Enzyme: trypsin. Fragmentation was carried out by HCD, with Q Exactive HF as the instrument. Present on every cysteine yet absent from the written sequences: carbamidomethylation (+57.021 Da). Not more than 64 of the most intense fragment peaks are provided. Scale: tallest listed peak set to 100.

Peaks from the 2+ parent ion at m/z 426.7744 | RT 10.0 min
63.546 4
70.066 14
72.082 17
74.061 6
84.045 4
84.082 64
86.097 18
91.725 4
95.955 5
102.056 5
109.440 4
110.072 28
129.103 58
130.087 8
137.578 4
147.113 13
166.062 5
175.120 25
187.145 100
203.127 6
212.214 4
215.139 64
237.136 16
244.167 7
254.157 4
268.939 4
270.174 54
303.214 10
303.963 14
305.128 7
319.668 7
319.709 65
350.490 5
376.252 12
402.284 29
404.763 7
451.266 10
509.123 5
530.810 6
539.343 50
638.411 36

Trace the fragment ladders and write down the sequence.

Given a precursor m/z of 426.7744 and a charge of 2+, the neutral mass equals 851.534 Da.

Beginning at water plus a proton (19.018), read the y ions from the C-terminus:
y1 175.120: +156.102 = R
y2 303.214: +128.094 = K
y3 402.284: +99.070 = V
y4 539.343: +137.059 = H
y5 638.411: +99.068 = V
Mass difference, last y ion to MH+: 214.13 = a gap, perhaps L/I + T

b-ion series, N-terminus onward, starting at 1.007 (a proton):
b2 215.139: +214.132 = a gap, perhaps L/I + T
b4 451.266: +236.127 = a gap, perhaps H + V
Step from the final b ion to the whole peptide (MH+ - H2O): 383.26 = unidentified residues

That gives [214.132]VHVKR; these steps do not settle the rest.

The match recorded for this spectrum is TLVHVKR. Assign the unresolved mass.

The gap of 214.132 is TL, calculated 214.132.
The peptide's calculated mass is 851.534 Da.

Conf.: very strong
Fragment matches: 175.12 [y1]; 303.21 [y2]; 402.28 [y3]; 539.34 [y4]; 270.17 [y4²⁺]; 638.41 [y5]; 319.71 [y5²⁺]; 376.25 [y6²⁺]; 215.14 [b2]; 451.27 [b4]; 74.06 [a1]; 187.15 [a2]; 237.14 [internal-VH]; 72.08 [V immonium]; 84.08 [K-NH3 immonium]; 86.10 [L/I immonium]; 110.07 [H immonium]